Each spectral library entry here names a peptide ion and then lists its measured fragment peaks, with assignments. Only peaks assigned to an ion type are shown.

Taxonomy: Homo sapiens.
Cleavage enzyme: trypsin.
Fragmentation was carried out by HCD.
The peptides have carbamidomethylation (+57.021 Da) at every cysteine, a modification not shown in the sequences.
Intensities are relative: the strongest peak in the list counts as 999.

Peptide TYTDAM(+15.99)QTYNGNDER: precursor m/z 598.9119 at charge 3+
237.123 (999) a2 | 704.296 (691) y6 | 590.250 (394) y5 | 867.357 (391) y7 | 304.161 (340) y2 | 265.119 (215) b2 | 968.412 (185) y8 | 175.119 (156) y1 | 687.271 (122) y6-NH3 | 850.336 (93) y7-NH3
1079.448 (77) y9-NH3 | 534.223 (75) b5-H2O | 435.158 (73) TDAM(+15.99) internal | 1096.476 (72) y9 | 288.120 (63) TDA internal | 951.386 (43) y8-NH3 | 276.102 (43) M(+15.99)Q internal | 681.255 (40) b6-H2O | 552.230 (38) b5 | 419.190 (34) y3
910.365 (34) b8-H2O | 366.166 (31) b3 | 757.297 (30) y13-NH3²⁺ | 572.237 (29) y5-H2O | 827.324 (29) b7 | 217.082 (28) TD internal | 516.209 (27) y4-NH3
ID confidence: 0.99

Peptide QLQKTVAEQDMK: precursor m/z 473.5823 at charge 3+
129.102 (999) y1-H2O | 278.154 (502) y2 | 721.320 (494) y6 | 147.113 (349) y1 | 101.072 (260) a1 | 130.086 (192) y1-NH3 | 650.276 (152) y5 | 521.242 (102) y4 | 921.423 (98) y8 | 225.124 (92) b2-NH3
820.381 (90) y7 | 353.182 (88) b3-NH3 | 224.140 (87) b2-H2O | 352.196 (87) b3-H2O | 444.173 (86) AEQD internal | 102.056 (81) immonium E | 582.321 (78) b5-NH3 | 214.154 (73) a2 | 393.182 (71) y3 | 504.217 (67) y4-NH3
632.266 (62) y5-H2O | 467.577 (59) p-H2O³⁺ | 562.289 (53) b10-H2O²⁺
ID confidence: 0.99

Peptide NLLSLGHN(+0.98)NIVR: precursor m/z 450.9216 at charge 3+
200.140 (999) a2 | 616.342 (716) y5 | 110.072 (601) immonium H | 501.315 (595) y4 | 173.129 (531) LS-CO internal | 175.119 (406) y1 | 183.113 (329) LS-H2O internal | 810.422 (286) y7 | 377.204 (281) y6²⁺ | 405.715 (263) y7²⁺
201.124 (242) LS internal | 195.088 (179) GH internal | 228.135 (146) b2 | 167.094 (128) GH-CO internal | 505.772 (128) y9²⁺ | 753.402 (117) y6 | 599.318 (77) y5-NH3 | 462.260 (74) y8²⁺ | 1010.537 (74) y9 | 230.078 (71) N(+0.98)N internal
257.161 (69) y2-NH3 | 923.501 (58) y8 | 324.192 (58) b3-NH3 | 274.188 (58) y2 | 387.271 (52) y3 | 158.093 (51) y1-NH3 | 484.288 (50) y4-NH3 | 112.088 (32) immonium R-NH3 | 171.113 (30) LG internal
ID confidence: 0.98

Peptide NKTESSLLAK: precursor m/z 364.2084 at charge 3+
331.234 (999) y3 | 218.150 (808) y2 | 147.113 (647) y1 | 129.103 (610) y1-H2O | 444.319 (439) y4 | 130.087 (324) y1-NH3 | 531.351 (250) y5 | 647.300 (176) b6 | 200.140 (163) y2-H2O | 243.146 (134) b2
199.181 (116) LL-CO internal | 201.124 (116) y2-NH3 | 157.134 (115) LA-CO internal | 629.293 (115) b6-H2O | 618.384 (101) y6 | 227.176 (100) LL internal | 543.244 (99) b5-NH3 | 226.119 (85) b2-NH3 | 542.258 (50) b5-H2O | 203.103 (49) TE-CO internal
185.129 (48) LA internal | 473.239 (45) b4 | 344.192 (42) b3 | 231.097 (37) TE internal | 314.208 (36) y3-NH3 | 456.213 (35) b4-NH3 | 166.121 (33) y3²⁺ | 747.428 (32) y7 | 455.227 (31) b4-H2O | 630.277 (31) b6-NH3
222.663 (29) y4²⁺
ID confidence: 0.99

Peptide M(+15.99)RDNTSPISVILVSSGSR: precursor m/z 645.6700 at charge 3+
705.390 (999) y7 | 592.306 (896) y6 | 721.294 (633) b6 | 493.237 (606) y5 | 280.166 (438) SPI-H2O internal | 818.477 (385) y8 | 1000.452 (287) b9-H2O | 1117.529 (271) b10 | 406.204 (247) y4 | 703.285 (213) b6-H2O
1004.582 (212) y10 | 319.172 (193) y3 | 175.119 (168) y1 | 931.436 (131) b8 | 298.179 (100) SPI internal | 1018.479 (66) b9 | 1230.625 (65) b11 | 1089.534 (49) a10
ID confidence: 0.99